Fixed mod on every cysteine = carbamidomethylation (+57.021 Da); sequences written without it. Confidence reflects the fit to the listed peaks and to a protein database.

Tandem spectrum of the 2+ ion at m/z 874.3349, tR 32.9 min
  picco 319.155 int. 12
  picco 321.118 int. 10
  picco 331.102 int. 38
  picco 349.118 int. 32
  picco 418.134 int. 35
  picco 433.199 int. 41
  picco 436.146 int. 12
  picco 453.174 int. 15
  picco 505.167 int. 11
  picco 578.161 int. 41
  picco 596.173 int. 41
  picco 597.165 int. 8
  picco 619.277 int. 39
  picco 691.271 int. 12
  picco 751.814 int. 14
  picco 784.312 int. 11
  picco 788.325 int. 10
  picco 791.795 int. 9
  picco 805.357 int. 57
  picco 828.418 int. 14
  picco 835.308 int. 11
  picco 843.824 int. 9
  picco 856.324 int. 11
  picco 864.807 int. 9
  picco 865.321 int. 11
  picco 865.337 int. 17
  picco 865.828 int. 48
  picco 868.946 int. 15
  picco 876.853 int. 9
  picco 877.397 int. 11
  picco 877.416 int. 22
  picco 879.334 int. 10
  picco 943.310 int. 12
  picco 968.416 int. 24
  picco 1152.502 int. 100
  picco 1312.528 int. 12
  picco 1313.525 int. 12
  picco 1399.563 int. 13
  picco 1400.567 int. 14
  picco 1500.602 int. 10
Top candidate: CSTSCPSYWWNGDK
Probability: 0.99
PTMs: only the fixed ones
Chemical formula: C75H102N20O25S2
Monoisotopic mass: 1746.6766 Da
Precursor mass error: -12.2 ppm
Explained intensity: 76%
Neutral mass: 1746.655 Da
Specificity: one end was not made by the enzyme
Identified fragments: y3 (319.155); y4 (433.199); y5 (619.277); y6 (805.357); y7 (968.416); y9 (1152.502); y10 (1312.528); y11 (1399.563); y12 (1500.602); b3 (349.118); b4 (436.146); b5 (596.173); b8 (943.310); y6-NH3 (788.325); y11-H2O(2+) (691.271); b3-H2O (331.102); b4-H2O (418.134); b5-H2O (578.161); a3 (321.118); precursor-H2O(2+) (865.337); precursor-NH3(2+) (865.828); y10 M+1 (1313.525); y11 M+1 (1400.567)

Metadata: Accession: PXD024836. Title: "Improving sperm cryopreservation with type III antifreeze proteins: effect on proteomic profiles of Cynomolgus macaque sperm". Sample conditions: organism: Macaca fascicularis; material: sperm. Proteins were cut into peptides with trypsin. Instrument | timsTOF Pro.